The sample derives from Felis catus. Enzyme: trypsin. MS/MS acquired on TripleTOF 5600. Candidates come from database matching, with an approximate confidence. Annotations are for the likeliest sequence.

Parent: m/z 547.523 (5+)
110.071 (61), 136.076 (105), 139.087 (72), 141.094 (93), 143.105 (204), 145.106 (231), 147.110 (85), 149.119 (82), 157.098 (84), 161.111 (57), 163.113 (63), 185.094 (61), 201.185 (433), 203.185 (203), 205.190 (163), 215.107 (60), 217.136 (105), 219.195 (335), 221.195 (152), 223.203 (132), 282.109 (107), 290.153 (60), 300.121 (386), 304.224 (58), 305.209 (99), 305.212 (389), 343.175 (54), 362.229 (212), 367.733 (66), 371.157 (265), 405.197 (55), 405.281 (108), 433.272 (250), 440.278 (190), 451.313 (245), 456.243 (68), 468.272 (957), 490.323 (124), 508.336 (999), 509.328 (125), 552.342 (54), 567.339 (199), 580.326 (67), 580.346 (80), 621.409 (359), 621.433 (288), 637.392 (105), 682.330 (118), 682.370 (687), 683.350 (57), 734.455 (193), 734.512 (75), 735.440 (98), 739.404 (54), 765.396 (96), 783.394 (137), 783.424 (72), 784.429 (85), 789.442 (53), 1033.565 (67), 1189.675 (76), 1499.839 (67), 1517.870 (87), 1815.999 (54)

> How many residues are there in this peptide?
Its length is 17 residues.

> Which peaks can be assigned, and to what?
451.313 is y1, 508.336 is y2, 621.433 is y3, 734.512 is y4, 468.272 is b1, 567.339 is b2, 682.370 is b3, 783.424 is b4, 1815.999 is b11, 552.342 is y8-17^2, 765.396 is b4-18, 1499.839 is b8-17, 440.278 is a1, 282.109 is internal-PSD-18, 300.121 is internal-PSD, 371.157 is internal-PSDA, 637.392 is internal-FGK[+304.2054], 136.076 is immonium Y, 305.212 is tag ion

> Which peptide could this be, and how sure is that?
[+304.2054]-YVDTPFGK[+304.2054]PSDALILGK[+304.2054]
Probability correct: 99%

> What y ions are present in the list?
y1, y2, y3 and y4.

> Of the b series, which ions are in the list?
b1, b2, b3, b4 and b11.